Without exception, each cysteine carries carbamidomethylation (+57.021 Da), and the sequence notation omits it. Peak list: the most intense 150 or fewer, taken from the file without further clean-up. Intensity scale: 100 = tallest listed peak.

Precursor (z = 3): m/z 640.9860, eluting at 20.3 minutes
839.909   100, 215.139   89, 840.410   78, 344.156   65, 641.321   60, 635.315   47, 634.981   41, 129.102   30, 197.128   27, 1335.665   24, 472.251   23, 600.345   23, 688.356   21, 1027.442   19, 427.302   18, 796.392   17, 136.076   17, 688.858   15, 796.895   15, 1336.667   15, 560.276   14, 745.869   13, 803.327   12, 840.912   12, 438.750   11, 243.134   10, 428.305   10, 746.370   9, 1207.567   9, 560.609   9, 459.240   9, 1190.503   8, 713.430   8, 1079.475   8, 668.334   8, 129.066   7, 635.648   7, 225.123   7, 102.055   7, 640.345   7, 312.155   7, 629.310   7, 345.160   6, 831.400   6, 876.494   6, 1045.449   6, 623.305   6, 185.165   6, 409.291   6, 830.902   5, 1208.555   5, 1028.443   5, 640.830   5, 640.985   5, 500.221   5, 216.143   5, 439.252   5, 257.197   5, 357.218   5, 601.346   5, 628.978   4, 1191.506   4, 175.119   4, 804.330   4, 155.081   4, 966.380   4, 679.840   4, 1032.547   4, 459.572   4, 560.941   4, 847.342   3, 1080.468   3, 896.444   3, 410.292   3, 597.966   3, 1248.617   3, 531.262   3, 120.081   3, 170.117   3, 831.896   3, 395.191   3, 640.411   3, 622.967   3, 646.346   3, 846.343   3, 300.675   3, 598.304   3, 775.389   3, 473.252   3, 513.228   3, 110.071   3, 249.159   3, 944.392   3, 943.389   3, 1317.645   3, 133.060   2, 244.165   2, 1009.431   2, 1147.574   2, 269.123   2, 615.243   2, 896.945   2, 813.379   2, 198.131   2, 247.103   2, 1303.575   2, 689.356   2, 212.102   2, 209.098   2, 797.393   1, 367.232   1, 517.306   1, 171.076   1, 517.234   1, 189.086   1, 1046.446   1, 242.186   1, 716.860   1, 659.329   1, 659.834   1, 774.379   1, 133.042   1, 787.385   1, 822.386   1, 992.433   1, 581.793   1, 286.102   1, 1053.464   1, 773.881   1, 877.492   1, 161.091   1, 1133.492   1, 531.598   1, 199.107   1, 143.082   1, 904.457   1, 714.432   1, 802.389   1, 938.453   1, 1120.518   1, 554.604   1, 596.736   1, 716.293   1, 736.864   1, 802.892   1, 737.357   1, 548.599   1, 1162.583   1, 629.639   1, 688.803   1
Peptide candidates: {"EISTDGRGGGDYLKKPGGGG": "very strong"}
Modified residues: none; Molecular formula: C80H129N25O30; Calculated monoisotopic mass: 1919.9337 Da; Error: +1.3 ppm; Backbone bonds with an ion: 13 of 19; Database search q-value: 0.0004; Observed mass: 1919.936 Da; Order taken from the database: G6-R7, G8-D11
Labelled peaks: 102.055 -> a1+; 133.060 -> y2+; 136.076 -> Y immonium; 155.081 -> internal PG; 161.091 -> internal ST-CO; 171.076 -> internal ST-H2O; 189.086 -> internal ST; 212.102 -> internal PGG; 215.139 -> a2+; 216.143 -> a2+ iso1; 225.123 -> b2-H2O+; 242.186 -> internal LK; 243.134 -> b2+; 247.103 -> y4+; 257.197 -> internal KK; 269.123 -> internal PGGG; 300.675 -> y7++; 312.155 -> b3-H2O+; 344.156 -> y5+; 345.160 -> y5+ iso1; 357.218 -> y8++; 438.750 -> y9++; 439.252 -> y9++ iso1; 472.251 -> y6+; 473.252 -> y6+ iso1; 531.262 -> y17+++; 531.598 -> y17+++ iso1; 560.276 -> y18+++; 560.609 -> y18+++ iso1; 560.941 -> y18+++ iso2; 581.793 -> y13++; 597.966 -> y19+++; 598.304 -> y19+++ iso1; 600.345 -> y7+; 601.346 -> y7+ iso1; 634.981 -> parent-H2O+++; 635.315 -> parent-H2O+++ iso1; 635.648 -> parent-H2O+++ iso2; 640.985 -> parent+++; 679.840 -> y15-NH3++; 688.356 -> y15++; 688.858 -> y15++ iso1; 689.356 -> y15++ iso2; 713.430 -> y8+; 714.432 -> y8+ iso1; 736.864 -> y16-H2O++; 745.869 -> y16++; 746.370 -> y16++ iso1; 787.385 -> y17-H2O++; 796.392 -> y17++; 796.895 -> y17++ iso1; 797.393 -> y17++ iso2; 830.902 -> y18-H2O++; 831.400 -> y18-NH3++; 831.896 -> y18-NH3++ iso1; 839.909 -> y18++; 840.410 -> y18++ iso1; 840.912 -> y18++ iso2; 876.494 -> y9+; 877.492 -> y9+ iso1; 896.444 -> y19++; 896.945 -> y19++ iso1; 1027.442 -> b11-H2O+; 1028.443 -> b11-H2O+ iso1; 1045.449 -> b11+; 1046.446 -> b11+ iso1; 1162.583 -> y13+; 1190.503 -> b12-H2O+; 1191.506 -> b12-H2O+ iso1

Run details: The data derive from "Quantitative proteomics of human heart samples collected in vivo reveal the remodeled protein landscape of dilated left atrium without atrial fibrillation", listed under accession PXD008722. This sample is of Homo sapiens origin. Sample conditions: material: right atrium biopsy; clinical group: mitral valve regurgitation; fraction: 1. The sample was digested using trypsin. How were the spectra acquired? On Q Exactive, using HCD.